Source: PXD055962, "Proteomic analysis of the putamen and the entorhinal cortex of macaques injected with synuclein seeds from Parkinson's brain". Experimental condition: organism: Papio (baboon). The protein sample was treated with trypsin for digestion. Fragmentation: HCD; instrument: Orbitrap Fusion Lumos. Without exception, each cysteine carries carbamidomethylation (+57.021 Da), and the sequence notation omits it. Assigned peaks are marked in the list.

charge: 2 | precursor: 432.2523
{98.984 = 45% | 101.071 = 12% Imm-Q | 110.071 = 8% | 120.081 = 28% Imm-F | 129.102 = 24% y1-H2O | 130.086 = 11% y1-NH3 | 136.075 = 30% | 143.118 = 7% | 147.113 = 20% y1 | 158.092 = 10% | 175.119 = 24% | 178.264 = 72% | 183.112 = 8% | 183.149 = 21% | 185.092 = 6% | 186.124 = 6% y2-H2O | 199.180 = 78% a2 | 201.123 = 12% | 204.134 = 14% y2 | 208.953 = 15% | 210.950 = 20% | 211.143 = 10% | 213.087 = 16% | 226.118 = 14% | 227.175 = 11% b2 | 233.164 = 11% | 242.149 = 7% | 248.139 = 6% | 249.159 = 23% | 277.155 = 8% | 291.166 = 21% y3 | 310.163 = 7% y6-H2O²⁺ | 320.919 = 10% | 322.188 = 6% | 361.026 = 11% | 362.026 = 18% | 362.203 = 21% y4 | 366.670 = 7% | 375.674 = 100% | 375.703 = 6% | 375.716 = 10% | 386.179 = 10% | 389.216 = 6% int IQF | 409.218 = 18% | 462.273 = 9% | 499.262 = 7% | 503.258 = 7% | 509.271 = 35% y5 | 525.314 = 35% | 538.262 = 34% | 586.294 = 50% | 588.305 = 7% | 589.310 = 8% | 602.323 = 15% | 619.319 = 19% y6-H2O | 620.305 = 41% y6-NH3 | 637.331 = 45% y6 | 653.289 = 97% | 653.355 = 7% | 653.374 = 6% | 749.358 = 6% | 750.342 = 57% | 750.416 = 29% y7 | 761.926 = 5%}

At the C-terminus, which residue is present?
Lysine, written K.

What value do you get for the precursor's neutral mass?
That works out to 862.490 Da: (m/z − 1.00728) × 2.

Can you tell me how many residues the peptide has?
The peptide has 8 residues.

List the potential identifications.
IIQFASGK (firm, 99%)
Apparently also in the isolation window: LPDESFR, 2+, precursor 432.22. Ions: 175.119 is y1; 211.143 is b2; 322.188 is y2; 409.218 is y3; 538.262 is y4; 653.289 is y5; 750.342 is y6